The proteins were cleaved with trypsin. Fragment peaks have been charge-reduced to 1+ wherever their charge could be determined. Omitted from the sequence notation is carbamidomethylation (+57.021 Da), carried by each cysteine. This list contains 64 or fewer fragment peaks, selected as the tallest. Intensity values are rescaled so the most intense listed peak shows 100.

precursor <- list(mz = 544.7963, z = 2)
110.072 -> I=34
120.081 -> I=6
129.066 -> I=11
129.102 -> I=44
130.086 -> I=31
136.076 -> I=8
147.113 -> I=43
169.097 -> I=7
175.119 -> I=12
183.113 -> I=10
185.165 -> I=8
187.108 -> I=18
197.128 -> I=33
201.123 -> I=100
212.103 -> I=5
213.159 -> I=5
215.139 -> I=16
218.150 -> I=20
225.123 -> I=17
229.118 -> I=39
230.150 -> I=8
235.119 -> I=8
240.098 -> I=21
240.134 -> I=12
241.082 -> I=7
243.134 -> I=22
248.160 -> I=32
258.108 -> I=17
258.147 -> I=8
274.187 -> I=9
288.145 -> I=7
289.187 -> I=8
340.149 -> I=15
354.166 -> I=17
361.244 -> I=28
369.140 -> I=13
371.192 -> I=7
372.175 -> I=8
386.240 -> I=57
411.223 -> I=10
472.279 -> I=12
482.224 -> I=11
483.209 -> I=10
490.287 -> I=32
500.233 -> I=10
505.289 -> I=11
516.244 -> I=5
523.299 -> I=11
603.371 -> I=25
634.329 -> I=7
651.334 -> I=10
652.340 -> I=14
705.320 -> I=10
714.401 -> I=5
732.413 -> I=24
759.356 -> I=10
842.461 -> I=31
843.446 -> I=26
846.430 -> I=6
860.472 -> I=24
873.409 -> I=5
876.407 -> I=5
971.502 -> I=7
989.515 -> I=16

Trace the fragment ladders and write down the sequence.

With a charge of 2+, the precursor at m/z 544.7963 amounts to 1087.578 Da as a neutral molecule.

y series, read from the C-terminus, beginning at water plus a proton (19.018):
y1 147.113: +128.095 = K
y2 248.160: +101.047 = T
y3 361.244: +113.084 = L/I
y4 490.287: +129.043 = E
y5 603.371: +113.084 = L/I
y6 732.413: +129.042 = E
y7 860.472: +128.059 = Q
y8 989.515: +129.043 = E
Step from the final y ion to the whole peptide (MH+): 99.07 = V

Match = VEQEIELTK, mass (calc.) = 1087.576 Da. The mass differences alone cannot distinguish L from I.

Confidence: confident
Peaks accounted for: 129.102: y1-H2O, 130.086: y1-NH3, 147.113: y1, 197.128: internal LT-H2O, 201.123: a2, 215.139: internal LT, 225.123: internal EI-H2O, 229.118: b2, 230.150: y2-H2O, 240.098: internal EQ-H2O, 243.134: internal EI, 248.160: y2, 258.108: internal EQ, 340.149: b3-NH3, 354.166: internal EIE-H2O, 361.244: y3, 371.192: internal QEI, 372.175: internal EIE, 472.279: y4-H2O, 490.287: y4, 500.233: internal EQEI, 603.371: y5, 714.401: y6-H2O, 732.413: y6, 842.461: y7-H2O, 843.446: y7-NH3, 860.472: y7, 971.502: y8-H2O, 989.515: y8